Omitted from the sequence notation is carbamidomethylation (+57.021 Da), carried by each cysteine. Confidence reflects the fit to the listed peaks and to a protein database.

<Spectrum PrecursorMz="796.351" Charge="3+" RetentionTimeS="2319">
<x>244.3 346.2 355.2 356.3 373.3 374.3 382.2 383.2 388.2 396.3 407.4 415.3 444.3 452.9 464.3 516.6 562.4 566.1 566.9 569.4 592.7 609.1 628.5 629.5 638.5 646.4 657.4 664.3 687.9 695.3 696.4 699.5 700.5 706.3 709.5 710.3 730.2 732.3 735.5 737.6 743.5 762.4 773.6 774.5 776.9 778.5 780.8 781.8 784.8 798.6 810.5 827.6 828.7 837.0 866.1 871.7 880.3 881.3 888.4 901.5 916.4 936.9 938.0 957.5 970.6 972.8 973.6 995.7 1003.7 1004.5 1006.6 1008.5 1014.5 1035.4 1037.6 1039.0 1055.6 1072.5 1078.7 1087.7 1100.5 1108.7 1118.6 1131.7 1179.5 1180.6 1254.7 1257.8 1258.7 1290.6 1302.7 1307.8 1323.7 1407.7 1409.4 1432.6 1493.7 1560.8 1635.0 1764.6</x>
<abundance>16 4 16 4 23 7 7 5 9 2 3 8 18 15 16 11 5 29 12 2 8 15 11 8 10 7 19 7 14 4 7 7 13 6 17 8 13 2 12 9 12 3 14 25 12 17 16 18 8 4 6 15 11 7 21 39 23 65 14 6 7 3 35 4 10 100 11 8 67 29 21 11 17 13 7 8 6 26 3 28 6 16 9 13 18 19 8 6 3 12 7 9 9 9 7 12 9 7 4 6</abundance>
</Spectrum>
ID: AAAPAPEEEM(+15.99)DECE(+14.02)QALAAEPK, 0.75; AAAPAP(+15.99)EEEMDECE(+14.02)QALAAEPK, 0.15
The doubt is over which residue is modified.
Observed mass: 2386.031 Da
Peak identities for the first candidate:
244.3  y2
355.2  y3-H2O
373.3  y3
374.3  y3 isotope
382.2  b5
444.3  y4
566.1  y10²⁺
628.5  y6
687.9  y12²⁺
699.5  y7
700.5  b13-H2O²⁺
709.5  b13²⁺ or a8
737.6  b8
780.8  b14²⁺
810.5  y8-NH3
827.6  y8
871.7  b16-H2O²⁺
880.3  b16²⁺
881.3  y15-H2O²⁺
936.9  b17²⁺
970.6  y9
972.8  b18²⁺
1003.7  y17²⁺
1039.0  y18²⁺
1072.5  b20²⁺
1078.7  y19-H2O²⁺
1087.7  y19²⁺
1257.8  b12
1258.7  b12 isotope
1560.8  b14

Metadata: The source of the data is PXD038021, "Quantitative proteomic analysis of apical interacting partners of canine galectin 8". The sample was obtained from Canis lupus familiaris. Sample details: treatment: GST-galectin 8 pull-down; extract: apical biotinylation and two-step affinity purification. The protease here was trypsin. The fragmentation method was CID, and the measurements were made on LTQ Orbitrap Elite. Expect fragment mass errors of up to 0.5 m/z.